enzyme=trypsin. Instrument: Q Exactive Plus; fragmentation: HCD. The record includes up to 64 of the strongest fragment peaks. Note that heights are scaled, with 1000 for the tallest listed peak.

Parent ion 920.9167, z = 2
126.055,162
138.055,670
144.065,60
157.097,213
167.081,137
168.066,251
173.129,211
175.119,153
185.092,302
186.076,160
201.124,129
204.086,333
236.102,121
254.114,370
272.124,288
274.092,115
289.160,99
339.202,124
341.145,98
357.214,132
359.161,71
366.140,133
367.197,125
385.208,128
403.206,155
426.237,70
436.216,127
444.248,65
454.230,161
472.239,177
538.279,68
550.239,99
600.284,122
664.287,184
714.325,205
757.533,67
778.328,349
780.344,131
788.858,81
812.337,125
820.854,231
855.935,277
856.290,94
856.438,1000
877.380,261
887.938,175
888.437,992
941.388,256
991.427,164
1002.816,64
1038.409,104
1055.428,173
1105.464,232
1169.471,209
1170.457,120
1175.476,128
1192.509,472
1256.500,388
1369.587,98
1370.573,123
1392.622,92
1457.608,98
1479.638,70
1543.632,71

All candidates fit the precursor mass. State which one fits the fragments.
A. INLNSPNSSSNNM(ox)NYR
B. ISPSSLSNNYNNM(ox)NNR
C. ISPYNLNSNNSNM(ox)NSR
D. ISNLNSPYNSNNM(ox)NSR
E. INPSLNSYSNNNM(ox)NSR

B fits best. b and y ions matched: 1 for A, 16 for B, 4 for C, 3 for D and 1 for E.

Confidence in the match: confident, 99%
Annotation: [(175.119, "y1"), (289.160, "y2"), (403.206, "y3"), (550.239, "y4"), (664.287, "y5"), (778.328, "y6"), (941.388, "y7"), (1055.428, "y8"), (1169.471, "y9"), (1256.500, "y10"), (1369.587, "y11"), (1543.632, "y13"), (820.854, "y14++"), (201.124, "b2"), (385.208, "b4"), (472.239, "b5"), (600.284, "y5-CH4SO"), (714.325, "y6-CH4SO"), (991.427, "y8-CH4SO"), (1038.409, "y8-NH3"), (1192.509, "y10-CH4SO"), (1392.622, "y12-CH4SO"), (788.858, "y14-CH4SO++"), (812.337, "y14-NH3++"), (367.197, "b4-H2O"), (454.230, "b5-H2O"), (173.129, "a2"), (357.214, "a4"), (254.114, "internal SPS-H2O"), (272.124, "internal SPS")]